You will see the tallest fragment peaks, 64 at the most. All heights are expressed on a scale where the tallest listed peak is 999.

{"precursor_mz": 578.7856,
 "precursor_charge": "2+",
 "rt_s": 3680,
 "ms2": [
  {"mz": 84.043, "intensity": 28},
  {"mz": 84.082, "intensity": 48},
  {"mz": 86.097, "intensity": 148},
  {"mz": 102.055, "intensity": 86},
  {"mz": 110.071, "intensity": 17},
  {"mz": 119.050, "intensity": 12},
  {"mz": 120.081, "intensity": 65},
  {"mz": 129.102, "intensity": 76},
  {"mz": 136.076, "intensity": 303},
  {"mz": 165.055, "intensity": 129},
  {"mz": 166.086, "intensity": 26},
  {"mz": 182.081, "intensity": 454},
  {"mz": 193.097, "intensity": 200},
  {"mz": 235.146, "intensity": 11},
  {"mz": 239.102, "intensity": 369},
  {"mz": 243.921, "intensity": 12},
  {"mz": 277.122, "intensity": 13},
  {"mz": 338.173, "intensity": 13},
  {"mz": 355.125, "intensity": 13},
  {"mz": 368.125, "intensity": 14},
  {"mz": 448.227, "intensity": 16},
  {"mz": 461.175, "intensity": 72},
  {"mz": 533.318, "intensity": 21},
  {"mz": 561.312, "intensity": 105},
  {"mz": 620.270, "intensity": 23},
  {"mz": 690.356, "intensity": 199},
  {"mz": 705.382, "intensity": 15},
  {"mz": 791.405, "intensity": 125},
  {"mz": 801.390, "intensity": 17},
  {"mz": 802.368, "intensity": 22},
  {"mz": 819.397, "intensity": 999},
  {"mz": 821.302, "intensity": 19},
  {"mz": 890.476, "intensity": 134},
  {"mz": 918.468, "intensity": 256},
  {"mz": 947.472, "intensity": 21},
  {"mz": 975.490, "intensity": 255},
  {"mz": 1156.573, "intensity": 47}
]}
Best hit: RQYLEEVGY [secure]
PTMs: none; Share of listed intensity explained: 81%; Bond coverage: 6 of 8; Protein: Striatin-4 (STRN4, Q9NRL3); Position in protein: 179-187; Neutral mass: 1155.557 Da; Order taken from the database: R1-Y3
Matched peaks: y1 +Y (182.081), y2 +G (239.102), y3 +V (338.173), b3 +RQY (448.227), b4 +L (561.312), b5 +E (690.356), b6 +E (819.397), b7 +V (918.468), b8 +G (975.490), b6-H2O (801.390), b6-NH3 (802.368), a4 (533.318), a6 (791.405), a7 (890.476), immonium E-H2O (84.043), immonium L/I (86.097), immonium E (102.055), immonium Y (136.076)

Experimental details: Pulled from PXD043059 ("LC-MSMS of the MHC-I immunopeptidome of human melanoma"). Sample source (organism): Homo sapiens. The study maps the MHC class I immunopeptidome of human melanoma to identify tumor antigens for immunotherapy. HLA class I-bound peptides were immunopurified and sequenced by LC-MS/MS, and the peptides were identified against sample-specific databases built from RNA-sequencing. The deposited runs come from several melanoma samples (cell lines or tumor tissues), each injected once or twice, with no treatment groups. Sample conditions: extract: MHC class I immunoprecipitated peptides. Data were acquired on peptides that had not been treated with a protease. Instrument: orbitrap.